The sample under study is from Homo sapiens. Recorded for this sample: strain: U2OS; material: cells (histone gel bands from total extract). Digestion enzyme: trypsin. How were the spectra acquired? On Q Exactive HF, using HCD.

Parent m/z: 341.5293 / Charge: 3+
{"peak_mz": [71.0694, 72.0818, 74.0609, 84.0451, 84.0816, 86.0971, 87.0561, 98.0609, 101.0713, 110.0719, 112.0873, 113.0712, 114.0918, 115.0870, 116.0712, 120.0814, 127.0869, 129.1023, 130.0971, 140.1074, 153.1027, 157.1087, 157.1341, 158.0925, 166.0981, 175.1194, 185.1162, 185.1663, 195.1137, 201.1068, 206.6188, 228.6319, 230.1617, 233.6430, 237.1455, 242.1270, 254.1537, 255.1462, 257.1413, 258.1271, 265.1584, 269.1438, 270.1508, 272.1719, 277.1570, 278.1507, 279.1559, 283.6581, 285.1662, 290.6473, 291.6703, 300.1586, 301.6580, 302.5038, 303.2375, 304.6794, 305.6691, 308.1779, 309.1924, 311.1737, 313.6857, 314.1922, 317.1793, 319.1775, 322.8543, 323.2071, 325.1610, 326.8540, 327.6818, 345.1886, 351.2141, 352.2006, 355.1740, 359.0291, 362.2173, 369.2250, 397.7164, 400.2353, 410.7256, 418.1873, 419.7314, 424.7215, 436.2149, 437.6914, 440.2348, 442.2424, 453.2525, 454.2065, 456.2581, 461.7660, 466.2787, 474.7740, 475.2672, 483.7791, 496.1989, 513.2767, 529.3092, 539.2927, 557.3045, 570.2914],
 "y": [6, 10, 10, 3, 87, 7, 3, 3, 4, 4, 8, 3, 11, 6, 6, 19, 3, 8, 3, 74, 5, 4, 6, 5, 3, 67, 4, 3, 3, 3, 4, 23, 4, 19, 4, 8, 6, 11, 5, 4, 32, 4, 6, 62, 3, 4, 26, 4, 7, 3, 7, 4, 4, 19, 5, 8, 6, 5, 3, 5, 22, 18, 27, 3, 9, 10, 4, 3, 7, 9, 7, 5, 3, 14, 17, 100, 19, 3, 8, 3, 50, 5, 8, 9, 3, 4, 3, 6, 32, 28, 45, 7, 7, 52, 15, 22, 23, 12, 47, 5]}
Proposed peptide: [+56.0262]-KDRTPPPR
P(correct): 65%
Not ruled out: K[+56.0262]DRTPPPR, 25%
The fragments leave the site open.
Observed mass: 1021.566 Da
Interpreted peaks (top candidate): 74.06 [T immonium], 84.08 [K-NH3 immonium], 112.09 [R-NH3 immonium], 157.11 [y1-H2O], 157.13 [a1], 158.09 [y1-NH3], 175.12 [y1], 185.12 [y3^2], 195.11 [PP internal], 228.63 [b3^2], 233.64 [y4^2], 255.15 [y2-NH3], 270.15 [b4-H2O^2], 272.17 [y2], 279.16 [b4^2], 300.16 [b2], 327.68 [b5^2], 351.21 [y3-H2O], 352.20 [y3-NH3], 362.22 [y6^2], 369.23 [y3], 410.73 [y7-H2O^2], 419.73 [y7^2], 456.26 [b3], 466.28 [y4], 529.31 [a4], 539.29 [b4-H2O], 557.30 [b4]